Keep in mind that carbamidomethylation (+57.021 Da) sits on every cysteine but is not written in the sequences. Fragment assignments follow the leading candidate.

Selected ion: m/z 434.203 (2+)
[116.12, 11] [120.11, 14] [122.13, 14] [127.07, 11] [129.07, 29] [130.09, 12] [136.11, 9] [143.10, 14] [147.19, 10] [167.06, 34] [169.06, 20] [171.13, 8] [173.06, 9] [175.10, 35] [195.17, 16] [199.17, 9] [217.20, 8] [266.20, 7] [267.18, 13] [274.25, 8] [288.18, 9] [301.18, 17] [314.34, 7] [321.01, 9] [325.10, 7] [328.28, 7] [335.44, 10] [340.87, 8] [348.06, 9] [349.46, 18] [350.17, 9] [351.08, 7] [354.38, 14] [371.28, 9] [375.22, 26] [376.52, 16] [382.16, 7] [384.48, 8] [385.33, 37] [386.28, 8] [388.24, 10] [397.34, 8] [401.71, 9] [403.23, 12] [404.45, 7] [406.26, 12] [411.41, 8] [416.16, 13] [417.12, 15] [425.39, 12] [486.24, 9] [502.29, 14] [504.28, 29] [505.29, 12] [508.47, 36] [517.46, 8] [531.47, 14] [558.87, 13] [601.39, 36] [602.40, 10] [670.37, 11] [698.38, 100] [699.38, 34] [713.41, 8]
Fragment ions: 175.10 is y1 +R | 288.18 is y2 +I | 375.22 is y3 +S | 504.28 is y4 +E | 601.39 is y5 +P | 301.18 is y5²⁺ | 267.18 is b2 +VS[+79.9663] | 486.24 is y4-H2O | 670.37 is y6-H3PO4 | 169.06 is b2-H3PO4 | 266.20 is b3-H3PO4 | 385.33 is precursor-H3PO4²⁺ | 425.39 is precursor-H2O²⁺ | 505.29 is y4 isotope | 602.40 is y5 isotope
Peptide matches: {"VS[+79.9663]PESIR": "99%"}
PTMs: phosphorylation on S2
Calculated monoisotopic mass: 866.3899 Da
Share of listed intensity explained: 29%
From protein: Protein turtle homolog B (IGSF9B, Q9UPX0)
Residues: 782-788
Taxon: Homo sapiens
Observed mass: 866.391 Da
Order not shown by the fragments: V1-S2

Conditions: Sample origin: Homo sapiens. Sample conditions: material: formalin-fixed paraffin-embedded brain tissue; clinical group: normal brain. The spectra were recorded on Orbitrap Fusion Lumos. Fragment m/z values are accurate only to about 0.5.